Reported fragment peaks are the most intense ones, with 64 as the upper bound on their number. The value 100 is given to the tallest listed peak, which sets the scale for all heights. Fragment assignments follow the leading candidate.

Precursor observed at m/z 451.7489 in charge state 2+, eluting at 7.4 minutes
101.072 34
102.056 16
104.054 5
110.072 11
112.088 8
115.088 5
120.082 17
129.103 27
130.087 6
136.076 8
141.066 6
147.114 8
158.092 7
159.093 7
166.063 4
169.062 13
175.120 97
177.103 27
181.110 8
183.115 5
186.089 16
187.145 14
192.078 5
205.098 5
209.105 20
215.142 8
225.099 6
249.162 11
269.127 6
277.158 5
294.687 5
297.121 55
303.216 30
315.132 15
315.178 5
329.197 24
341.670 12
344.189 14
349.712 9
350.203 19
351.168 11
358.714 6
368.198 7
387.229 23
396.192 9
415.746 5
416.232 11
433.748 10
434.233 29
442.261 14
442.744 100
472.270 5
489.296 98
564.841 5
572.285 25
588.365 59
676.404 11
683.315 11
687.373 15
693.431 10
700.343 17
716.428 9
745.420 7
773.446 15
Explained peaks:
| m/z | ion |
|---|---|
| 101.072 | immonium Q |
| 102.056 | a1 |
| 112.088 | immonium R-NH3 |
| 158.092 | y1-NH3 |
| 159.093 | immonium W |
| 169.062 | b2-H2O |
| 175.120 | y1 |
| 186.089 | int. GQ |
| 294.687 | y4++ |
| 297.121 | b3-H2O |
| 303.216 | y2 |
| 315.132 | b3 |
| 350.203 | y5-NH3++ |
| 358.714 | y5++ |
| 387.229 | y6++ |
| 396.192 | b4-H2O |
| 442.744 | p-H2O++ |
| 472.270 | y3-NH3 |
| 489.296 | y3 |
| 588.365 | y4 |
| 716.428 | y5 |
| 773.446 | y6 |
Candidates:
  EGQVWKR (prob. 0.99)
Molecular formula: C40H63N13O11
Calculated mass: 901.4770 Da
Precursor mass error: +6.9 ppm
Bond coverage: 6 of 6
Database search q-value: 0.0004
Protein match: 1,4-alpha-glucan branching enzyme GlgB (glgB, A0A8S0Y483)
Location: 318-324
Taxon: Acididesulfobacillus acetoxydans
Order not fixed by the main ion series: none

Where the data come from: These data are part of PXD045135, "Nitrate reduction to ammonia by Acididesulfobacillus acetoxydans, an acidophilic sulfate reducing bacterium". The specimen is from Acididesulfobacillus acetoxydans. The sample: strain: DSM 29876; material: cells; medium: anoxic basal medium with glycerol and yeast extract; time: mid-exponential phase; treatment: nitrate as electron acceptor (20 mM nitrate). Protease for the digest: trypsin. Fragmentation: HCD; instrument: Orbitrap Exploris 480.